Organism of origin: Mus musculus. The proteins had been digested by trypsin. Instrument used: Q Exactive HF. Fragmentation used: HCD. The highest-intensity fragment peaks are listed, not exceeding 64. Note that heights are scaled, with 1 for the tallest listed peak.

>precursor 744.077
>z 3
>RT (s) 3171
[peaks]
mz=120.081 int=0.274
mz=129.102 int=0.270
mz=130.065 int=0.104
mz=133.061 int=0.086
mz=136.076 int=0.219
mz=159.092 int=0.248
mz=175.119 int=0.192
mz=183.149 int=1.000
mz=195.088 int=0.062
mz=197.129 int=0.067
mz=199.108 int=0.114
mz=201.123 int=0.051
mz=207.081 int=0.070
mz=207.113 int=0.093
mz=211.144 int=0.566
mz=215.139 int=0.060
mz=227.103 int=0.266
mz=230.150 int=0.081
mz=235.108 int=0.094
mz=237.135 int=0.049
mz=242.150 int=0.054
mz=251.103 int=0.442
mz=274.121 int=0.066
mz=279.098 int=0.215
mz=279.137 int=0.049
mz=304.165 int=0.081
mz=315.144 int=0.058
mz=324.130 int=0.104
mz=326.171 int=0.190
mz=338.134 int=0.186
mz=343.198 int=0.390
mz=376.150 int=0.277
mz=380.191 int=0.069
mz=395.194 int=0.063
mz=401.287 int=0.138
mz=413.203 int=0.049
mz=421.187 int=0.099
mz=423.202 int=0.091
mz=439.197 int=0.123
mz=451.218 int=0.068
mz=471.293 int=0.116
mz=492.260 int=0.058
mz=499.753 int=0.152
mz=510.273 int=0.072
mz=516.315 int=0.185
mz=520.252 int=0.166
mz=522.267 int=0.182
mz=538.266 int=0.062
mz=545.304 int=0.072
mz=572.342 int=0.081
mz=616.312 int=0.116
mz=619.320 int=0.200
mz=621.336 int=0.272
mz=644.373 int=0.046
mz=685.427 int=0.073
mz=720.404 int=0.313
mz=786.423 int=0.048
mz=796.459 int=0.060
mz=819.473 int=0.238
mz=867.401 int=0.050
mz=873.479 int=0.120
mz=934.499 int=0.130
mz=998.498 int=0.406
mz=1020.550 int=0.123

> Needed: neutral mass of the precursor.
2229.209 Da. Working: subtract the proton mass 1.00728 from the m/z, then multiply by 3.

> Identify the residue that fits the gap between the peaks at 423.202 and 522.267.
The interval measures 99.065 and matches valine (V), residue mass 99.068.

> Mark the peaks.
y1 = 133.061, W immonium = 159.092, b2 = 195.088, b3 = 324.130, y3-NH3 = 326.171, y3 = 343.198, internal-PEVS = 413.203, b4 = 423.202, y4 = 471.293, b5 = 522.267, y5 = 572.342, b6 = 621.336, y6 = 685.427, b7 = 720.404, y7-NH3 = 796.459, b8 = 819.473

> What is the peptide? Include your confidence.
GHEVVVVVPEVSWQLTKPLN, 99%

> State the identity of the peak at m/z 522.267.
The ion b5 accounts for m/z 522.267: the first 5 residues (GHEVV), charge 1+.